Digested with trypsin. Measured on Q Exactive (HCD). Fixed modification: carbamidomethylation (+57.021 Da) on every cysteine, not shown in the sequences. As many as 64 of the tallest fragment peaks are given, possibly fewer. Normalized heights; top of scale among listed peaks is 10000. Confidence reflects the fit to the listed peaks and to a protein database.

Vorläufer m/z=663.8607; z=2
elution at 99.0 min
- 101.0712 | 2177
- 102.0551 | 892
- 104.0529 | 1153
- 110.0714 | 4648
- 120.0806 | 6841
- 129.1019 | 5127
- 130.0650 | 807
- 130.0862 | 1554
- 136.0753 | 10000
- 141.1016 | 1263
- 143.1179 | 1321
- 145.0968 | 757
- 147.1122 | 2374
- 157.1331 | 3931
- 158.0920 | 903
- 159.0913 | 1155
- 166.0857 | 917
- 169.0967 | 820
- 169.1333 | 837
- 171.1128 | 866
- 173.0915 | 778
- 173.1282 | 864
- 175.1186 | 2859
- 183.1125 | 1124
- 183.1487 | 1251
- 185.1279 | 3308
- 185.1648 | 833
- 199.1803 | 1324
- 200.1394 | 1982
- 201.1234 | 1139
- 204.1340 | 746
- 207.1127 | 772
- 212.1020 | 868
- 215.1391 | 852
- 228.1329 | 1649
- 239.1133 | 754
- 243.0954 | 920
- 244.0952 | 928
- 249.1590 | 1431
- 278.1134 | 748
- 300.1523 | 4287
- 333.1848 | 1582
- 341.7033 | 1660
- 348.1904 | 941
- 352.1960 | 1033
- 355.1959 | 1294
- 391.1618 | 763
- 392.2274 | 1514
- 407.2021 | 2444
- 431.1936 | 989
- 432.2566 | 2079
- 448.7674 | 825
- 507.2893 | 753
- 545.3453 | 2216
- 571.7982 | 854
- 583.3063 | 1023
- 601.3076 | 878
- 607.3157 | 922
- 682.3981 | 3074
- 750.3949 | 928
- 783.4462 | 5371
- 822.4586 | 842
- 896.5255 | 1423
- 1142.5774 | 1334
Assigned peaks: y1 (175.1186), y3 (333.1848), y4 (432.2566), y5 (545.3453), y6 (682.3981), y6++ (341.7033), y7 (783.4462), y7++ (392.2274), y8 (896.5255), y8++ (448.7674), y10 (1142.5774), y10++ (571.7982), y11++ (607.3157), b2 (185.1279), b3 (300.1523), b4 (431.1936), y1-NH3 (158.0920), a2 (157.1331), int(LTH) (352.1960), M immonium (104.0529), H immonium (110.0714)
Candidates, best first:
1. LADMLTHLVSAR | 99%
Mods: none
Molecular formula: C57H99N17O17S
Mass error: -4.3 ppm
Intensity explained: 41%
Bond coverage: 10 of 11